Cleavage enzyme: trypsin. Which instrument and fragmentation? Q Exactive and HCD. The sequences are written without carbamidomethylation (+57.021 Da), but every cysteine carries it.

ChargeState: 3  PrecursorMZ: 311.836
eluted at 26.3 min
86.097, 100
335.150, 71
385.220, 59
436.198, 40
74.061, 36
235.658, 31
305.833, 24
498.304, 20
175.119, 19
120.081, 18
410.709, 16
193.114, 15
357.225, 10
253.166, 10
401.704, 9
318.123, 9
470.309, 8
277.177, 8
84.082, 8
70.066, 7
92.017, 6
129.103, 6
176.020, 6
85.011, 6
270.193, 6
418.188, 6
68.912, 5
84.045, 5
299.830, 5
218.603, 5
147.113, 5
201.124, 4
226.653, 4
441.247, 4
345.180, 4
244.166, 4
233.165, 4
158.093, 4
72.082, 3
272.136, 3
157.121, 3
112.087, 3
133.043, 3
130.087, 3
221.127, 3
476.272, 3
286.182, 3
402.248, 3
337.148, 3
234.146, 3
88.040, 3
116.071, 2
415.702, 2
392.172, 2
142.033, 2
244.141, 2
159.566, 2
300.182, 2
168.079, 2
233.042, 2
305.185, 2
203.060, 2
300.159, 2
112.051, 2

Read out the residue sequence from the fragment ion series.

With a charge of 3+, the precursor at m/z 311.836 amounts to 932.486 Da as a neutral molecule.

y ladder, read from the C-terminal end, beginning with water plus a proton (19.018):
y1 175.119: +156.101 = R
y2 335.150: +160.031 = C(+57.02)
y3 436.198: +101.048 = T
Interval from the last y ion to the full peptide (MH+): 497.30 = a gap of unknown composition

Take a proton (1.007) as the start and read the b series from the N-terminus:
b2 270.193: +269.186 = maybe L/I + R; order not shown
b3 385.220: +115.027 = D
b4 498.304: +113.084 = L/I
Subtracting water and the last b ion from MH+: 417.18 = a gap of unknown composition

So far the sequence reads (269.186 Da)DLTCR, with masses in place of the unread parts. I and L are not distinguished.

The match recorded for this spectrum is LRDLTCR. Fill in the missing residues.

Gap 269.186 -> LR (269.185)
The whole peptide comes to 932.486 Da, against 932.486 measured.

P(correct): 99%
Ions assigned:
T immonium: 74.061
L/I immonium: 86.097
D immonium: 88.040
R-NH3 immonium: 112.087
C(cam) immonium: 133.043
y1-NH3: 158.093
y2-NH3++: 159.566
y2++: 168.079
y1: 175.119
b3++: 193.114
y3++: 218.603
internal RD-CO: 244.141
b2-NH3: 253.166
b2: 270.193
internal RD: 272.136
b5++: 300.182
prec-H2O+++: 305.833
y2-NH3: 318.123
y2: 335.150
a3: 357.225
b3: 385.220
y6-H2O++: 401.704
y6++: 410.709
y3-H2O: 418.188
y3: 436.198
a4: 470.309
b4: 498.304